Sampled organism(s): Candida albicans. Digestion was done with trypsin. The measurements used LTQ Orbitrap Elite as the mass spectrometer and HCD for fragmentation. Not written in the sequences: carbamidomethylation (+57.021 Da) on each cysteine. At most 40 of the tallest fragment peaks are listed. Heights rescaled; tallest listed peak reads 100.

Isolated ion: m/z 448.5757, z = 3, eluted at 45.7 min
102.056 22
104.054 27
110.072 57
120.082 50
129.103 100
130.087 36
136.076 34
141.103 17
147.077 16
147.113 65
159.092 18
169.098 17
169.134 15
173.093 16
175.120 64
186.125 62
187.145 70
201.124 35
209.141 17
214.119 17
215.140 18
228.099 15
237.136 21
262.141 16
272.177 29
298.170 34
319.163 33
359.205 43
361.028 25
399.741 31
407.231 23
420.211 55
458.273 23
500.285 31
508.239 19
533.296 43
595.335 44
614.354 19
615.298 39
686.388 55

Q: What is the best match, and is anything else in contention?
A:
1) DIKEEPVLTGDK, probability 0.99

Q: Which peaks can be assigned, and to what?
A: 102.06 imm E, 129.10 y1-H2O, 130.09 y1-NH3, 147.11 y1, 201.12 a2, 262.14 y2, 319.16 y3, 420.21 y4, 533.30 y5, 614.35 y6-H2O, 615.30 b5

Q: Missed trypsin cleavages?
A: 1 in total, after K3.